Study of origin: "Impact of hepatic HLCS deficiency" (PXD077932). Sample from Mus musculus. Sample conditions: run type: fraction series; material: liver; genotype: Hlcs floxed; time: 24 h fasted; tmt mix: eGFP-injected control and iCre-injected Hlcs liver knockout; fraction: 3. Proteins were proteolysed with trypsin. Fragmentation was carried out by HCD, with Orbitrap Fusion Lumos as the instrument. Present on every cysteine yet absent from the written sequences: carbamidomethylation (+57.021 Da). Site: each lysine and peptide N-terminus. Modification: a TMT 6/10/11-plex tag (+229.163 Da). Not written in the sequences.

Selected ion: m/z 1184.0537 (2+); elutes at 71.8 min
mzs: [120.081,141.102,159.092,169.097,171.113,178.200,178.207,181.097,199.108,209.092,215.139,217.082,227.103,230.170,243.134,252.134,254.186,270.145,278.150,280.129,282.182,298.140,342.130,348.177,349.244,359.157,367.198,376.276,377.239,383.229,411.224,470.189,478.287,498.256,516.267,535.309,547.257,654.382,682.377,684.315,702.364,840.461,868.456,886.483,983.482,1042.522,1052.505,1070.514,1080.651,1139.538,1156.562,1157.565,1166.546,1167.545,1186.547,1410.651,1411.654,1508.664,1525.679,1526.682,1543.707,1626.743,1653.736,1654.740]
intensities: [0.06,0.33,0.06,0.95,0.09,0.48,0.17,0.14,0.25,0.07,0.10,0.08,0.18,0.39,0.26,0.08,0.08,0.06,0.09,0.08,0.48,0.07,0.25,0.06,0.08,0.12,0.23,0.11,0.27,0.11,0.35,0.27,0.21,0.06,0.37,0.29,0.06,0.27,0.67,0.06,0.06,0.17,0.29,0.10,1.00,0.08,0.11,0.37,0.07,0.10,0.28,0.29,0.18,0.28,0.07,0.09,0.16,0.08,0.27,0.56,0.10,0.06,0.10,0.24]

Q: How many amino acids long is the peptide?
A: Its length is 19 residues.

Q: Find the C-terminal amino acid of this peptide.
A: That is serine (S).

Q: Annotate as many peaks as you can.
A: 348.177: y3 | 516.267: y5 | 377.239: b1 | 478.287: b2 | 535.309: b3 | 682.377: b4 | 868.456: b5 | 983.482: b6 | 1070.514: b7 | 1410.651: b10 | 1525.679: b11 | 1653.736: b12 | 217.082: y2-H2O | 498.256: y5-H2O | 1052.505: b7-H2O | 1166.546: b8-H2O | 1508.664: b11-NH3 | 349.244: a1 | 654.382: a4 | 840.461: a5 | 1042.522: a7 | 252.134: int TPA-H2O | 270.145: int TPA | 282.182: int PAI | 342.130: int PED | 367.198: int PTPA | 383.229: int TPAI | 411.224: int PAIE | 470.189: int PEDQ | 120.081: imm(F) | 159.092: imm(W) | 230.170: tag ion

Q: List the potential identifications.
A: FTGFWDSNPEDQPTPAIES
Est. probability: 99%
Alternative assignments: none found

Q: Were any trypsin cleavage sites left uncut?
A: Missed cleavages: none.

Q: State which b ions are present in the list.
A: b1, b2, b3, b4, b5, b6, b7, b10, b11 and b12.